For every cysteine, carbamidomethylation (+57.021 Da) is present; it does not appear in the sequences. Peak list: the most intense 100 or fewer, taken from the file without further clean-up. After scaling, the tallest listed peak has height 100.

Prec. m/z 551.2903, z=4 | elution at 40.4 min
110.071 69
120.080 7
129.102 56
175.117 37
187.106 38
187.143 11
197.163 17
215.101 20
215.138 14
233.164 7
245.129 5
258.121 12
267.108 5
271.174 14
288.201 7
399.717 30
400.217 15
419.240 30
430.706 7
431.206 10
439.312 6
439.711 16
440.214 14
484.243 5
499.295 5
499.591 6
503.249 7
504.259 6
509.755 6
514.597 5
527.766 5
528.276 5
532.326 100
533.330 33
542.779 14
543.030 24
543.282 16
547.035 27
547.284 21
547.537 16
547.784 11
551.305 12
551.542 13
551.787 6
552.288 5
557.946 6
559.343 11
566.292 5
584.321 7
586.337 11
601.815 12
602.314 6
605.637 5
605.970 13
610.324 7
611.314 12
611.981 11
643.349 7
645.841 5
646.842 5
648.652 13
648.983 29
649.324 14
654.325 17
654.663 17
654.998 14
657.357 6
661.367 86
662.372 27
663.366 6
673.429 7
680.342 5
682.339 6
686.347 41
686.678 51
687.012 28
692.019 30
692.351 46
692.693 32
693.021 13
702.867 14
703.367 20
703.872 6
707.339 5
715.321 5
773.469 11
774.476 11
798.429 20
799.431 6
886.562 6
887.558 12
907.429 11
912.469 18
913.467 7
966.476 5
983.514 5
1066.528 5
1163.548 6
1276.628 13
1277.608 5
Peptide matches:
1. KLEERFMTLAANHELMLR (confidence 99%)
Elemental formula: C96H160N28O27S2; Calculated mass: 2201.1449 Da; Share of listed intensity explained: 55%; Protein's organism: Homo sapiens; Neutral mass: 2201.132 Da
Peak assignments:
immonium H: 110.071
immonium F: 120.080
y1: 175.117
internal-TL-CO: 187.143
internal-TL: 215.138
internal-LM: 245.129
internal-HE: 267.108
y2-NH3: 271.174
y2: 288.201
y6++: 399.717
y6++ isotope: 400.217
y3: 419.240
b8-NH3++: 509.755
b13+++: 514.597
y9++: 527.766
internal-LEER: 528.276
y4: 532.326
y4 isotope: 533.330
p-NH3++++: 547.035
p-NH3++++ isotope: 547.284
p-NH3++++ 2nd isotope: 547.537
p-NH3++++ 3rd isotope: 547.784
b9-NH3++: 566.292
y10++: 584.321
b10-NH3++: 601.815
b10-NH3++ isotope: 602.314
b10++: 610.324
y15+++: 611.314
y5-H2O: 643.349
b11++: 645.841
y16+++: 654.325
y16+++ isotope: 654.663
y16+++ 2nd isotope: 654.998
y5: 661.367
y5 isotope: 662.372
y17+++: 692.019
y17+++ isotope: 692.351
b12++: 702.867
b12++ isotope: 703.367
b12++ 2nd isotope: 703.872
y6: 798.429
y6 isotope: 799.431
y7: 912.469
y7 isotope: 913.467
y8-NH3: 966.476
y8: 983.514

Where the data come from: Organism(s): Homo sapiens. Digestion of the proteins employed trypsin. Precursors were fragmented using HCD.